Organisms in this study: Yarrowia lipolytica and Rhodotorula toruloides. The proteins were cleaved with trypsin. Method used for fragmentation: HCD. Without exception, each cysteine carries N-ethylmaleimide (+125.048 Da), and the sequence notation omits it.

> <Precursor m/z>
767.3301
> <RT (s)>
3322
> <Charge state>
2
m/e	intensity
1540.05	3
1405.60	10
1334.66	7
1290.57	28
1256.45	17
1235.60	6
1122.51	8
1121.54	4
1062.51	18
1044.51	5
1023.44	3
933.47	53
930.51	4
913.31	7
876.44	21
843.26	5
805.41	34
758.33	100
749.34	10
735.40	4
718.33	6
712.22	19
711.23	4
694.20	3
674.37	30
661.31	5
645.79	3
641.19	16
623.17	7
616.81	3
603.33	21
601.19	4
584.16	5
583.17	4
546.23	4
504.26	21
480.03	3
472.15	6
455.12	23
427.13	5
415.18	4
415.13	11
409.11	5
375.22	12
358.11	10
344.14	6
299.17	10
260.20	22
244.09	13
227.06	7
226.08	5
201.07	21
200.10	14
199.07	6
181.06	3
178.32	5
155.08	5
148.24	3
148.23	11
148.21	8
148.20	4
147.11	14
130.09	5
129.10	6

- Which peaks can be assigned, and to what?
  758.33 prec-H2O 2+ | 933.47 y9 | 805.41 y7 | 674.37 y6 | 1290.57 y11 | 455.12 b3-NH3 | 260.20 y2 | 876.44 y8 | 603.33 y5 | 504.26 y4 | 712.22 b6-NH3 | 1062.51 y10 | 1256.45 b11-H2O | 641.19 b5-NH3 | 147.11 y1 | 244.09 b2 | 375.22 y3 | 415.13 int(CEG) | 1405.60 y12 | 358.11 int(CE) | 913.31 b8-H2O | 227.06 b2-NH3 | 344.14 int(VED) | 129.10 y1-H2O | 472.15 b3 | 843.26 b7-NH3 | 130.09 y1-NH3 | 1044.51 y10-H2O | 226.08 b2-H2O | 584.16 b4-NH3 | 415.18 int(AVED) | 601.19 b4 | 583.17 b4-H2O | 711.23 b6-H2O | 645.79 y11 2+

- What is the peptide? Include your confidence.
  QDCEGAMAVEDIK
Confidence in the match: 99%
Next best: none

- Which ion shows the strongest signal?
  m/z 758.33 is identified as prec-H2O 2+, representing the whole peptide after loss of water.

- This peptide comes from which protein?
  ADP-ribosylation factor-related protein 1 (Rt10032_c06g2789, A0A511KEL7, Rhodotorula toruloides), residues 135 to 147 (not unique: other genes encoding it, 1).